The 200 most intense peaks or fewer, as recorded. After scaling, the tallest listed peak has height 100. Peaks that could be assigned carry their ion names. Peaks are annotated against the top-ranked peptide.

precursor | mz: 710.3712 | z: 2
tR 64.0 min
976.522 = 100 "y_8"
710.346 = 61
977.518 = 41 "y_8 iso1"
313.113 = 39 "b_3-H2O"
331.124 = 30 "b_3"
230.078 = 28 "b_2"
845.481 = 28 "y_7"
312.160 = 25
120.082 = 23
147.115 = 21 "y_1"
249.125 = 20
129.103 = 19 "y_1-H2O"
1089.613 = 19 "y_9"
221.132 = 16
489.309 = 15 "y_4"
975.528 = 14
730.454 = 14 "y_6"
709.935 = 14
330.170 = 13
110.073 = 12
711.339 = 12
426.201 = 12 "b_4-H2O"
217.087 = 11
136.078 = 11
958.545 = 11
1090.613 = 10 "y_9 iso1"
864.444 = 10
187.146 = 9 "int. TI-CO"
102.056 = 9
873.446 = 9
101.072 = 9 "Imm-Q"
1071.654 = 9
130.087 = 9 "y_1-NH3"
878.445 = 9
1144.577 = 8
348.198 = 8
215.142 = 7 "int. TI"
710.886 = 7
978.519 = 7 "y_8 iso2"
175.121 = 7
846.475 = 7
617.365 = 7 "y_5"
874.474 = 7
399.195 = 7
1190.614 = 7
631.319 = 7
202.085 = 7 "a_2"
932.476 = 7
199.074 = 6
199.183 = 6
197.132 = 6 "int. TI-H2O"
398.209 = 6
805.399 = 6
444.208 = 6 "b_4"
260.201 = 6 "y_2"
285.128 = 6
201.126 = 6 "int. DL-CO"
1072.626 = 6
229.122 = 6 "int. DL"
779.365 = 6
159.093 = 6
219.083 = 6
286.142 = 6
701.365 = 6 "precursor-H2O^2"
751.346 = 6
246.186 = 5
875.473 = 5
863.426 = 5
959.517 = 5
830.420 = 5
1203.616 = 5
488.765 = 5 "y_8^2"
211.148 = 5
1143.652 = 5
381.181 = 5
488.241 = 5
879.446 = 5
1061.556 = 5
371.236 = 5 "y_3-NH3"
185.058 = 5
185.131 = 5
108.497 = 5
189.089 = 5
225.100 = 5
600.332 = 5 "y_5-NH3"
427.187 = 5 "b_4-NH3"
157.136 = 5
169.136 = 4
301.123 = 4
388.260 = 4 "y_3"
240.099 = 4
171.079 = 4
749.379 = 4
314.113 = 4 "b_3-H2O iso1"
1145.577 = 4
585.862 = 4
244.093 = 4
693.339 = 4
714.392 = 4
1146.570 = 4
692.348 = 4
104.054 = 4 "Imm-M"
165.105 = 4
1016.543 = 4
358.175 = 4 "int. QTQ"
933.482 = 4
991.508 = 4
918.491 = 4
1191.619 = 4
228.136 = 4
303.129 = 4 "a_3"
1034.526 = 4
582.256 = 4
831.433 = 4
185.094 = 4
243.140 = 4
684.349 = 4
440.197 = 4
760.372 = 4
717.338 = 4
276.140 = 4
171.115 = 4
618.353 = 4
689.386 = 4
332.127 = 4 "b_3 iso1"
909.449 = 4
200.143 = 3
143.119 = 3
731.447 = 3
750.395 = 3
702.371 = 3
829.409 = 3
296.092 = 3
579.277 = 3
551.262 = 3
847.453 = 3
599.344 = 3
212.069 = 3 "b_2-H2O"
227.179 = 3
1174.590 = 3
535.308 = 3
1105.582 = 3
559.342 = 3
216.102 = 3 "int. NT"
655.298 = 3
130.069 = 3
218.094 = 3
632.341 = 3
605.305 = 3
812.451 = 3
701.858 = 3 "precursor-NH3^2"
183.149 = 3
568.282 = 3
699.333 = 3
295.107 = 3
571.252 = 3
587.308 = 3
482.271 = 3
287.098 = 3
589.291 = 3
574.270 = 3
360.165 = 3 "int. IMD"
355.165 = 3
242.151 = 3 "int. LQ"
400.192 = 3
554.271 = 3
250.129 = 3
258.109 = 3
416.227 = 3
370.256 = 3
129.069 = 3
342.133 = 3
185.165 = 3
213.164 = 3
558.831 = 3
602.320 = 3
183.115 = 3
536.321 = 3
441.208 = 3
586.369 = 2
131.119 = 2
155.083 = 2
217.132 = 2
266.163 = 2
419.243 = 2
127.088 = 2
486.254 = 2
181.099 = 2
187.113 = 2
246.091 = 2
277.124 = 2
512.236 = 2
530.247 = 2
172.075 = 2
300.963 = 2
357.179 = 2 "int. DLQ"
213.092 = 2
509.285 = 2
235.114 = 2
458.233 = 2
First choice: DNTIMDLQTQLK
Assignment confidence: 0.99
Alternative assignments: n/a
Monoisotopic mass: 1418.7075 Da; Precursor mass error: +14.3 ppm; Protein: ELKS/Rab6-interacting/CAST family member 1 (ERC1, Q8IUD2); Species: Homo sapiens; Measured neutral mass: 1418.728 Da; Order not shown by the fragments: D1-N2

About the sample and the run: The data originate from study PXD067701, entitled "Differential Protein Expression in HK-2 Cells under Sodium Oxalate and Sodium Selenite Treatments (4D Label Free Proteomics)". Organism: Homo sapiens. Recorded for this sample: strain: HK-2; material: cells; treatment: sodium oxalate. Protein digestion was performed with trypsin. Mass spectrometer: Q Exactive. Fragmentation method: HCD.